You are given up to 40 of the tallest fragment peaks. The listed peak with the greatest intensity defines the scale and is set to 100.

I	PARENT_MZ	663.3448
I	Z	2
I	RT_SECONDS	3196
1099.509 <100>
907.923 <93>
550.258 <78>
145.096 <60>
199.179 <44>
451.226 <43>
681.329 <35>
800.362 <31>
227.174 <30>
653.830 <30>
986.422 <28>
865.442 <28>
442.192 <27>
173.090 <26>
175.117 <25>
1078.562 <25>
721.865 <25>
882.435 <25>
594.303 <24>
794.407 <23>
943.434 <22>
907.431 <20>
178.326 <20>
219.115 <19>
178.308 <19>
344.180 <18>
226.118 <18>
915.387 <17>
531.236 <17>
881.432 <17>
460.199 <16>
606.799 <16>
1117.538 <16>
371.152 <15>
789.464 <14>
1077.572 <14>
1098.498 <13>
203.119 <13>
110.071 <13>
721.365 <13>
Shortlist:
  LILADHPDFER: confident
Mods: none
Molecular formula: C60H92N16O18
Precursor error: -1.9 ppm
Share of listed intensity explained: 38%
Bond coverage: 7 of 10
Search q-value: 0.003
Precursor neutral mass: 1324.675 Da
Fragment ions: 110.07 [imm(H)]; 175.12 [y1]; 199.18 [a2]; 227.17 [b2]; 451.23 [y3]; 550.26 [y9^2]; 606.80 [y10^2]; 800.36 [y6]; 915.39 [y7]; 986.42 [y8]; 1099.51 [y9]

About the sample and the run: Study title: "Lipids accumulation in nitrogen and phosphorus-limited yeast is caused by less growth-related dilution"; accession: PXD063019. The study's record names Yarrowia lipolytica and Rhodotorula toruloides. Sample conditions: strain: IFO0880; material: cells; method: label-free data-dependent acquisition, Orbitrap Fusion Lumos. Proteins were digested with trypsin. Dissociation method: HCD.